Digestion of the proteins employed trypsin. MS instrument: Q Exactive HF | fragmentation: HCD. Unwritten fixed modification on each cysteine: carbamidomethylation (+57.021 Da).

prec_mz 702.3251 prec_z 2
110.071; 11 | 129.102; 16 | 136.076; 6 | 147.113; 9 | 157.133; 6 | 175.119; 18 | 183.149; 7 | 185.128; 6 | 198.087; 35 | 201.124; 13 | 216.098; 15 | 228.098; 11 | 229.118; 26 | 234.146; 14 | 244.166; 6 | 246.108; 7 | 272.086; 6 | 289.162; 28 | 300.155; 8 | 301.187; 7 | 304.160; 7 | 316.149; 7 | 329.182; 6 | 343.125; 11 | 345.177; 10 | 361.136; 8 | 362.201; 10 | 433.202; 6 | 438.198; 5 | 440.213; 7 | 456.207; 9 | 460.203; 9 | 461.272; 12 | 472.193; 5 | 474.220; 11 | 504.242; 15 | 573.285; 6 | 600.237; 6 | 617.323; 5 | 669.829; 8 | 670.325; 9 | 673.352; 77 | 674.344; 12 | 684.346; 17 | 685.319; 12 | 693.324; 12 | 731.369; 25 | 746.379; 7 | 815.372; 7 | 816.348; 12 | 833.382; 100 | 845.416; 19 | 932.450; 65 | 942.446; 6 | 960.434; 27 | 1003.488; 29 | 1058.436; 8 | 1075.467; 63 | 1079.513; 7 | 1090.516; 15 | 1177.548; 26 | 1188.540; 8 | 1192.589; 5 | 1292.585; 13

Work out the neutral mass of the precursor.
Neutral mass = 2 × (m/z − 1.00728) = 1402.636 Da.

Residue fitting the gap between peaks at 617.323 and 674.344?
The gap equals 57.021 and corresponds to glycine (G), which has a residue mass of 57.021.

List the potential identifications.
1. GSALDDNGGLAEER, 99%

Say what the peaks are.
175.119 = y1; 304.160 = y2; 433.202 = y3; 504.242 = y4; 617.323 = y5; 674.344 = y6; 731.369 = y7; 845.416 = y8; 960.434 = y9; 1075.467 = y10; 1188.540 = y11; 216.098 = b3; 329.182 = b4; 1058.436 = y10-NH3; 198.087 = b3-H2O; 301.187 = a4; 693.324 = precursor-H2O²⁺; 300.155 = internal ALD

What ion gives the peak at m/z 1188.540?
m/z 1188.540 = y11; the last 11 residues (LDDNGGLAEER), charge 1+.

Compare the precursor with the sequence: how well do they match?
The theoretical value, m/z 702.3235, yields a relative error of +2.3 ppm.

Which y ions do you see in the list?
y1, y2, y3, y4, y5, y6, y7, y8, y9, y10 and y11.